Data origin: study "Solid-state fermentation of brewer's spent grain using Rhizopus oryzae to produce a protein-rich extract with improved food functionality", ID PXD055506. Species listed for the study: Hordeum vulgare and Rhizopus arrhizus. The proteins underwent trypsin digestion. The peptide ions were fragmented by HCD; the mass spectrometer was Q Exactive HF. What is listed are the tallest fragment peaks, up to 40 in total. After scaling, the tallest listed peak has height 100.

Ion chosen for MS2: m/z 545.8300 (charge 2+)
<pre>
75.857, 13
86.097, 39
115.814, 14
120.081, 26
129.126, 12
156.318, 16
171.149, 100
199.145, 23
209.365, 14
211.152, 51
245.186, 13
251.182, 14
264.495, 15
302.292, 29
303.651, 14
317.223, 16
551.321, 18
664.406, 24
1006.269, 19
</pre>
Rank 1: VVDLLAYVAK
Match confidence: 0.80
Precursor neutral mass: 1089.645 Da
Peak labels: {"immonium L/I": 86.097, "a2": 171.149, "b2": 199.145, "y3": 317.223, "y5": 551.321, "y6": 664.406}